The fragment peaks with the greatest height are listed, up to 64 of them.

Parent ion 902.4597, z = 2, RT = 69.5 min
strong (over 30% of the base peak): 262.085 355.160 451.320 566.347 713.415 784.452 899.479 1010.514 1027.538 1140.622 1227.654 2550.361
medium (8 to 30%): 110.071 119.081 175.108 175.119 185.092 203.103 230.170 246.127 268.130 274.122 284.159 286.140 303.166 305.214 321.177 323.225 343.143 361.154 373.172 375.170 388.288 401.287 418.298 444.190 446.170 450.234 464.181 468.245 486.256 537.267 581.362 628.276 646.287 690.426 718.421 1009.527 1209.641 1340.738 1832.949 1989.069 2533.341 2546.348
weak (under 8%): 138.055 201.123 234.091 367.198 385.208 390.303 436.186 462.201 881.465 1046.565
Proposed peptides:
1. TTTC(cam)ISLQDAFDK(tmtpro) (confidence 0.99)
PTMs: carbamidomethylation on C4 and a TMTpro tag on K13 | Elemental formula: C71[13C]7H127N17[15N]2O27S | Intensity explained: 68% | Source protein: WD repeat-containing protein 7 (Wdr7, Q9ERH3) | Location: 373-385 | Neutral mass: 1802.905 Da
Fragment matches: 175.108 is a2 | 185.092 is b2-H2O | 201.123 is int IS | 203.103 is b2 | 234.091 is int TC(cam)-CO | 246.127 is int C(cam)I-CO | 262.085 is int TC(cam) | 274.122 is int C(cam)I | 286.140 is b3-H2O | 305.214 is cleaved tag | 343.143 is int C(cam)IS-H2O | 361.154 is int C(cam)IS | 375.170 is int TC(cam)I | 436.186 is a4 | 446.170 is b4-H2O | 451.320 is y1 | 462.201 is int TC(cam)IS | 464.181 is b4 | 566.347 is y2 | 646.287 is b6-H2O | 713.415 is y3 | 784.452 is y4 | 881.465 is y5-H2O | 899.479 is y5 | 1009.527 is y6-H2O | 1010.514 is y6-NH3 | 1027.538 is y6 | 1140.622 is y7 | 1209.641 is y8-H2O | 1227.654 is y8 | 1340.738 is y9

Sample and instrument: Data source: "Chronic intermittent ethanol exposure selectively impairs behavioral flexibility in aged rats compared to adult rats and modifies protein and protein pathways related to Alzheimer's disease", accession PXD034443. Derived from Rattus norvegicus. Conditions of this sample: material: hippocampus; time: young adult (8 weeks old at start); tmt mix: ethanol gavage and water gavage rats; fraction: 19. enzyme=trypsin. Instrument: Q Exactive HF.